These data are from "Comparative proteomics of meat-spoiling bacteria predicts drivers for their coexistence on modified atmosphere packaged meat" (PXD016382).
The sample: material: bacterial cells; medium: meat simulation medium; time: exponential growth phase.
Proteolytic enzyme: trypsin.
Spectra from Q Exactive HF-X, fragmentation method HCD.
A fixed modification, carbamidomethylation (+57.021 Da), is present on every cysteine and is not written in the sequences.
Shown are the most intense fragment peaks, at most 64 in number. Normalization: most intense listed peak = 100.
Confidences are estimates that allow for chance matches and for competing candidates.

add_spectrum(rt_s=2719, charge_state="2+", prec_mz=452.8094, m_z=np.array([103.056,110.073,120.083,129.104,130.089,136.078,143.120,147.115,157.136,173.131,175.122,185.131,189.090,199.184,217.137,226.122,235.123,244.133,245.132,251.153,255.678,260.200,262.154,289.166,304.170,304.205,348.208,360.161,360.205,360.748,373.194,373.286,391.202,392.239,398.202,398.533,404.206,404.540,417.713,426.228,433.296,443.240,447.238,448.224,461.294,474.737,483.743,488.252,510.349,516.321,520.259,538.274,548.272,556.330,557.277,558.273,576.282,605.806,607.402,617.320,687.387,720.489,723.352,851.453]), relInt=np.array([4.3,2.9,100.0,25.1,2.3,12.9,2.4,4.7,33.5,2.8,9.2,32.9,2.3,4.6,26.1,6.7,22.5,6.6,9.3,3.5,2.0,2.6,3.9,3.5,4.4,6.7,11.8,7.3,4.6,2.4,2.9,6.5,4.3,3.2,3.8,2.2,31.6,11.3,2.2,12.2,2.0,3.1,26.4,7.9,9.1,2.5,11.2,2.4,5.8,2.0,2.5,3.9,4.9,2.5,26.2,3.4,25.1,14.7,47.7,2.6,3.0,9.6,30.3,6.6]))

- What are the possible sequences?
  ALIPHILK
Assignment confidence: 0.99

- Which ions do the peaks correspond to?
  607.402	y5
157.136	a2
185.131	b2
129.104	y1-18
348.208	int. IPH
720.489	y6
461.294	int. LIPH
304.205	y5^2
373.286	y3
510.349	y4
147.115	y1
110.073	Imm-H
260.200	y2
360.748	y6^2
130.089	y1-17
255.678	y4^2
Likely also present: FPFDKFESANR (3+), giving y1 175.122, b2 245.132, y2 289.166, y3 360.205, y4 447.238, y5 576.282, y6 723.352, y7 851.453